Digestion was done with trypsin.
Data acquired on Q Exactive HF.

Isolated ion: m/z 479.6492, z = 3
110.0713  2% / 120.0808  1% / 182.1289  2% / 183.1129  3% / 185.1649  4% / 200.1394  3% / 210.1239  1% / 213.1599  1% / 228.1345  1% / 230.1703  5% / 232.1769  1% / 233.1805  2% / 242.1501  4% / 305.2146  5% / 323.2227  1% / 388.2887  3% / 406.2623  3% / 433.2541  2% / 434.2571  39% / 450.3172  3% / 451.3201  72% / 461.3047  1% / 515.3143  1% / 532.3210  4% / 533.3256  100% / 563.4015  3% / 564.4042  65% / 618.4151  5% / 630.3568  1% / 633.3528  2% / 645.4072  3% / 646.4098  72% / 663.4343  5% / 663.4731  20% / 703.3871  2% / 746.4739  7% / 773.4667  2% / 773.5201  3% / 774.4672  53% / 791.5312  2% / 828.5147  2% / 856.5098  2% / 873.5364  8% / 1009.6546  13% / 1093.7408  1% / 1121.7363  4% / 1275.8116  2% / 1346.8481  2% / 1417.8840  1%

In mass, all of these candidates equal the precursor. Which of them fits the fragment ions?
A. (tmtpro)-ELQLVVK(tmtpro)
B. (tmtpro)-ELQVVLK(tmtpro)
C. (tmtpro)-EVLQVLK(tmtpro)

C ((tmtpro)-EVLQVLK(tmtpro)). The b and y ion matches total 2 for A, 6 for B and 9 for C.

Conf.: confident
Fragment ions: 185.16 is VL-28 internal; 200.14 is QV-28 internal; 213.16 is VL internal; 228.13 is QV internal; 242.15 is LQ internal; 305.21 is cleaved tag; 406.26 is a1; 434.26 is b1; 451.32 is y1; 515.31 is b2-18; 533.33 is b2; 564.40 is y2; 618.42 is a3; 646.41 is b3; 663.47 is y3; 746.47 is a4; 773.52 is y4-18; 774.47 is b4; 791.53 is y4; 856.51 is b5-17; 873.54 is b5